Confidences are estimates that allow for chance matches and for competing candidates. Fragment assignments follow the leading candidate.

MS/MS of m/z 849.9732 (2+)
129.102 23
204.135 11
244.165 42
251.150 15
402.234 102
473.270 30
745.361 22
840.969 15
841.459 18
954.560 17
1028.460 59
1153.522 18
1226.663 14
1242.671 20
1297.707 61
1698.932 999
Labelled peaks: 204.135 y2; 402.234 y4; 473.270 y5; 954.560 y10; 1242.671 y13; 1226.663 b12; 1297.707 b13; 129.102 y1-H2O; 840.969 parent-H2O 2+; 841.459 parent-NH3 2+; 1698.932 parent
Match: KTVQSNSPISALAPTGK, probable, 90%
Chemical formula: C73H127N21O25; Calculated mass: 1697.9312 Da; Error: +0.4 ppm; Share of listed intensity explained: 89%; Bonds covered: 5 of 16; Protein match: Vesicle-associated membrane protein-associated protein B/C (VAPB, O95292); Precursor neutral mass: 1697.932 Da

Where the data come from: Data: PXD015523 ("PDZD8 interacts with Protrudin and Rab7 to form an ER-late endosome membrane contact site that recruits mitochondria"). Taxonomy: Homo sapiens. The sample: strain: HCT116; material: cells; treatment: DSP crosslinking; extract: immunoprecipitation, on-bead tryptic digest. The sample was digested using trypsin. These spectra were measured on Q Exactive Plus. Multiply charged fragments may be listed at their singly charged m/z, since the data were charge-deconvoluted.